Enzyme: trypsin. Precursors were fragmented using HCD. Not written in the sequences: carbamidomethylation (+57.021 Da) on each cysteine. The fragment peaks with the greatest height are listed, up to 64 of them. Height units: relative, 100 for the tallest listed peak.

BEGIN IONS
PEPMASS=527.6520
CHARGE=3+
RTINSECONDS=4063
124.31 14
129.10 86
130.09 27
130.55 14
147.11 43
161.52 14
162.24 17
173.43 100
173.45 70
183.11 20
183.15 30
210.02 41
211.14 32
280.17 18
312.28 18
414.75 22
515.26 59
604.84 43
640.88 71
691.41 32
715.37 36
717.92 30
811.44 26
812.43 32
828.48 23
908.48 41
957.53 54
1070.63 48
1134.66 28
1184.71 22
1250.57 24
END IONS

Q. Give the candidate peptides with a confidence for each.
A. KATPLLESRPDLLK
Posterior probability: 99%

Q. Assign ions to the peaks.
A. 129.10 (y1-H2O), 640.88 (y11 2+), 957.53 (y8), 1070.63 (y9), 147.11 (y1), 604.84 (b11 2+), 691.41 (y12 2+), 717.92 (b13 2+), 130.09 (y1-NH3), 828.48 (y7), 414.75 (y7 2+), 183.11 (b2-NH3)